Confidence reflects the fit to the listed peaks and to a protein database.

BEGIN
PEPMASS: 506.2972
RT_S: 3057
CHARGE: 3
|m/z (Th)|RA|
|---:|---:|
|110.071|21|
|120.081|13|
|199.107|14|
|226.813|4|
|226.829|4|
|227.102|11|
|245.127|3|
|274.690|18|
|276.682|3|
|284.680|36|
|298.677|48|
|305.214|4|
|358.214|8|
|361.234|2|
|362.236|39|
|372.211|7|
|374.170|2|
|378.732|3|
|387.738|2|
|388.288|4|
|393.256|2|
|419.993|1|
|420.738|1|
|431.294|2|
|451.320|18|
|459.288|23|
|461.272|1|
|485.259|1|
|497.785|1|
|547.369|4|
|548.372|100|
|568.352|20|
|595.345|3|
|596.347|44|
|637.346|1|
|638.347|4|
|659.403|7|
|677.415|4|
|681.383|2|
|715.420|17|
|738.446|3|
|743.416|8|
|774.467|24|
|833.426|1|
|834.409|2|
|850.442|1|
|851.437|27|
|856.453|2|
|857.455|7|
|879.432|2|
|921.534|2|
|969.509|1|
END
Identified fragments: 451.320 y1+ +K(+304.21); 548.372 y2+ +P; 274.690 y2++; 677.415 y3+ +E; 774.467 y4+ +P; 387.738 y4++; 921.534 y5+ +F; 461.272 y5++; 362.236 b1+ +(+304.21)-G; 459.288 b2+ +P; 596.347 b3+ +H; 298.677 b3++; 743.416 b4+ +F; 372.211 b4++; 420.738 b5++ +P; 969.509 b6+ +E; 485.259 b6++; 659.403 y3-H2O+; 378.732 y4-H2O++; 431.294 a2+; 568.352 a3+; 715.420 a4+; 199.107 int(PE-CO); 227.102 int(PE); 245.127 int(FP); 374.170 int(FPE); 110.071 H immonium; 120.081 F immonium; 305.214 intact tag
Ranked matches: {"(+304.21)-GPHFPEPK(+304.21)": "99%"}
Modifications: a TMTpro tag on the N-terminus and a TMTpro tag on K8
Elemental formula: C59[13C]14H111N13[15N]4O17
Calculated mass: 1515.8695 Da
Error: +0.2 ppm
Explained intensity: 79%
Source protein: Orotate phosphoribosyltransferase (pyrE, Q6MP84)
Species: Bdellovibrio bacteriovorus
Precursor neutral mass: 1515.870 Da
Order taken from the database: none

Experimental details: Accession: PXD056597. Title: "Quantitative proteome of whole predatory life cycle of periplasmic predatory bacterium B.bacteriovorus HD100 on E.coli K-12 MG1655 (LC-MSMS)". Origin (species): Bdellovibrio bacteriovorus HD100. Recorded for this sample: strain: HD100 and K-12 MG1655; material: cell pellet; genotype: wild type; medium: Ca/HEPES buffer. Cleavage enzyme: trypsin. The peptides were measured on Orbitrap Fusion Lumos.